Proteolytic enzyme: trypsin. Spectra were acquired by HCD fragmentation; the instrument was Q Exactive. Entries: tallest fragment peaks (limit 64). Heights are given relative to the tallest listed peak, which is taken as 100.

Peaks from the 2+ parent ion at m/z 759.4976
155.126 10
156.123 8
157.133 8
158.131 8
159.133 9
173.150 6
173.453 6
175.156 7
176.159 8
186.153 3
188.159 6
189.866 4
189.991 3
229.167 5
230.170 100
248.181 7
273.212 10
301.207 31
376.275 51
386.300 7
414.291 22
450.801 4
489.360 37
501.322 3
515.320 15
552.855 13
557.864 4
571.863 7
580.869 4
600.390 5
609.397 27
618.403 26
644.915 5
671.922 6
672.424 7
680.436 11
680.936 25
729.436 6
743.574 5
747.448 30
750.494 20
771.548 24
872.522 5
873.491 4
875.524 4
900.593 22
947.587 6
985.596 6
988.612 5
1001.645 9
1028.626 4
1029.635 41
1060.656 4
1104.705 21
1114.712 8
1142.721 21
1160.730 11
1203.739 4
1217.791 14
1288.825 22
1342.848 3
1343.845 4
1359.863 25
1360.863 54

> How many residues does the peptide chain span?
It has 7 residues.

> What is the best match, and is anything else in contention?
1) [TMT6plex]-AIK[TMT6plex]EEIK[TMT6plex] - confident

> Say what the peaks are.
ion	m/z
cleaved tag	230.170
a1	273.212
b1	301.207
y1	376.275
a2	386.300
b2	414.291
b4²⁺	450.801
y2	489.360
b5²⁺	515.320
y5²⁺	552.855
b6²⁺	571.863
y3-H2O	600.390
y6²⁺	609.397
y3	618.403
y4-H2O	729.436
y4	747.448
prec-H2O²⁺	750.494
b3	771.548
b4	900.593
a5	1001.645
b5	1029.635
y5	1104.705
b6	1142.721
y6	1217.791

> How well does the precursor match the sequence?
Calculation gives m/z 759.4971, hence an error of +0.6 ppm.

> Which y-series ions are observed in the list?
y1, y2, y3, y4, y5 and y6.

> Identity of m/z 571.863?
Ion b6²⁺ is the peak at m/z 571.863: the first 6 residues (AIKEEI), charge 2+.